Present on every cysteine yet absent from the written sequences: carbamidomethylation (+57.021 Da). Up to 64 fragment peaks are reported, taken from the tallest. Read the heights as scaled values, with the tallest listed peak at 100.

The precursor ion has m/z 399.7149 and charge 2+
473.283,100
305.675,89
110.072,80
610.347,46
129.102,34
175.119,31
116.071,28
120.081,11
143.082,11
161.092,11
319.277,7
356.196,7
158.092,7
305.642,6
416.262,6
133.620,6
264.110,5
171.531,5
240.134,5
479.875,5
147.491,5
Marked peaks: 110.07 -> imm. H; 158.09 -> y1-NH3; 161.09 -> a2; 175.12 -> y1; 305.68 -> y5++; 356.20 -> y6++; 416.26 -> y3; 473.28 -> y4; 610.35 -> y5
Shortlist:
1. STHGQLR - 0.99
Modified residues: none; Formula: C32H55N13O11; Calculated monoisotopic mass: 797.4144 Da; Intensity explained: 75%; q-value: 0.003; From protein: Deubiquitinating protein VCPIP1 (VCPIP1, Q96JH7); Position in protein: 497-503; Neutral mass: 797.415 Da

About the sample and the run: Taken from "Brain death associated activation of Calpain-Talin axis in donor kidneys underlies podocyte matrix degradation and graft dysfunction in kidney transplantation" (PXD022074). Sample origin: Homo sapiens. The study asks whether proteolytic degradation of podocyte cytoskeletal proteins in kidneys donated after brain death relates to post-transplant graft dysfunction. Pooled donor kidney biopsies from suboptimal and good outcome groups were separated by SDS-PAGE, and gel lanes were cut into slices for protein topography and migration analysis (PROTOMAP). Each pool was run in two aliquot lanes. The sample: run type: fraction series; material: kidney cortex biopsy, pooled; fraction: gel slice 06. The protease here was trypsin. The mass spectrometer was Q Exactive HF.